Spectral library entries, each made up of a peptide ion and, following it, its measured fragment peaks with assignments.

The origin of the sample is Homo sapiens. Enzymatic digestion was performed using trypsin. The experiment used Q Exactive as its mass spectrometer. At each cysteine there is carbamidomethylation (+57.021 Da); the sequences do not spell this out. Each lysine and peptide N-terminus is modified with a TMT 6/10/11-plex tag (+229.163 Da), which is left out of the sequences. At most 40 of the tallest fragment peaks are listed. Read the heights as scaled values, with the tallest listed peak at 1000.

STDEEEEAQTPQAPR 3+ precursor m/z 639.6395
    110.071 -> 398
    115.086 -> 152
    116.070 -> 140
    136.075 -> 238
    158.092 -> 201 <y1-NH3>
    175.118 -> 729 <y1>
    213.086 -> 182
    226.118 -> 295 <internal-PQ>
    230.170 -> 555 <cleaved tag>
    241.081 -> 324 <internal-EE-H2O>
    246.155 -> 138
    255.144 -> 365 <y2-NH3>
    259.092 -> 206 <internal-EE>
    272.170 -> 303 <y2>
    284.663 -> 141 <y5++>
    297.155 -> 207 <internal-PQA>
    326.181 -> 164 <y3-NH3>
    327.673 -> 179
    343.208 -> 162 <y3>
    376.274 -> 619
    471.265 -> 207 <y4>
    489.358 -> 822
    533.276 -> 1000 <b3>
    539.333 -> 167
    545.275 -> 171
    568.318 -> 930 <y5>
    618.401 -> 256
    625.339 -> 162
    634.322 -> 180 <a4>
    662.317 -> 823 <b4>
    669.366 -> 347 <y6>
    733.427 -> 286
    763.363 -> 306 <a5>
    791.359 -> 875 <b5>
    797.423 -> 252 <y7>
    848.453 -> 199
    868.460 -> 180 <y8>
    892.408 -> 220 <a6>
    920.401 -> 637 <b6>
    1049.445 -> 250 <b7>
Probability correct: 99%

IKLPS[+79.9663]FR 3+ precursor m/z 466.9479
    112.087 -> 104 <imm. R-NH3>
    115.086 -> 83
    120.081 -> 127 <imm. F>
    158.092 -> 214 <y1-NH3>
    173.149 -> 92
    175.119 -> 440 <y1>
    186.153 -> 79
    188.159 -> 76
    217.097 -> 87
    230.170 -> 1000 <cleaved tag>
    248.180 -> 291
    256.149 -> 140
    315.259 -> 134 <a1>
    322.186 -> 92 <y2>
    336.762 -> 119
    343.254 -> 153 <b1>
    350.249 -> 89
    350.759 -> 389 <b2++>
    374.182 -> 69
    386.259 -> 75
    393.303 -> 335
    407.301 -> 331 <b3++>
    434.288 -> 620 <p-H3PO4+++>
    471.348 -> 74
    479.805 -> 127 <y6-H3PO4++>
    488.261 -> 222 <y4-H3PO4>
    536.346 -> 80
    545.395 -> 98
    549.875 -> 166
    564.859 -> 74
    565.356 -> 75
    571.865 -> 220
    572.365 -> 291
    573.370 -> 378
    573.870 -> 519
    658.480 -> 79
    984.598 -> 129
    986.587 -> 71
    990.616 -> 221
    992.613 -> 160
Probability correct: 99%

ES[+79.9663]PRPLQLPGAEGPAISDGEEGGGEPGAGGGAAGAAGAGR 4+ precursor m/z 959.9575
    155.081 -> 445 <internal-PG>
    172.107 -> 101
    175.118 -> 202 <y1>
    187.070 -> 216 <internal-EG>
    215.113 -> 90 <y2-NH3>
    226.117 -> 269 <internal-PGA>
    230.169 -> 367 <cleaved tag>
    232.139 -> 94 <y2>
    283.138 -> 152 <internal-PGAG>
    286.150 -> 99 <y3-NH3>
    340.160 -> 89 <internal-PGAGG>
    355.160 -> 107 <internal-PGAE>
    360.197 -> 125 <y4>
    376.274 -> 98
    428.232 -> 591 <b2-H3PO4>
    431.234 -> 107 <y5>
    526.209 -> 127 <b2>
    549.274 -> 433 <y15++>
    559.290 -> 301 <y7>
    559.784 -> 87
    615.823 -> 137 <b8++>
    630.328 -> 284 <y8>
    692.860 -> 99 <b10++>
    701.368 -> 117 <y9>
    728.376 -> 88 <b11++>
    743.911 -> 91 <b12-H3PO4++>
    758.386 -> 94 <y10>
    772.421 -> 93 <b13-H3PO4++>
    779.358 -> 90 <b4>
    792.899 -> 160 <b12++>
    815.406 -> 174 <y11>
    821.405 -> 287 <b13++>
    856.466 -> 172 <b15-H3PO4++>
    872.427 -> 492 <y12>
    905.453 -> 219 <b15++>
    927.785 -> 297
    943.465 -> 154 <y13>
    1000.484 -> 263 <y14>
    1097.538 -> 1000 <y15>
    1230.639 -> 101 <b8>
Probability correct: 99%

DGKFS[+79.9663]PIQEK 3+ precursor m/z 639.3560
    110.071 -> 389
    120.080 -> 191 <imm. F>
    155.125 -> 95
    158.136 -> 52
    173.149 -> 179
    176.159 -> 88
    186.152 -> 99
    188.159 -> 67
    199.154 -> 175
    230.169 -> 1000 <cleaved tag>
    248.180 -> 406
    273.211 -> 94
    281.232 -> 253
    301.207 -> 162
    343.254 -> 60
    345.196 -> 139 <b1>
    366.246 -> 55
    376.274 -> 342 <y1>
    380.242 -> 71 <b3++>
    414.289 -> 120
    439.777 -> 201
    453.774 -> 74 <b4++>
    475.299 -> 53
    488.285 -> 354 <y2-NH3>
    497.290 -> 122
    505.316 -> 124 <y2>
    522.815 -> 95
    536.811 -> 82 <b6-H3PO4++>
    593.357 -> 52 <b7-H3PO4++>
    606.693 -> 116 <p-H3PO4+++>
    612.697 -> 194
    616.347 -> 76 <y3-NH3>
    633.375 -> 162 <y3>
    746.454 -> 81 <y4>
    821.450 -> 71
    830.973 -> 81
    832.479 -> 111
    839.982 -> 52
    841.482 -> 79
    843.511 -> 118 <y5>
Probability correct: 99%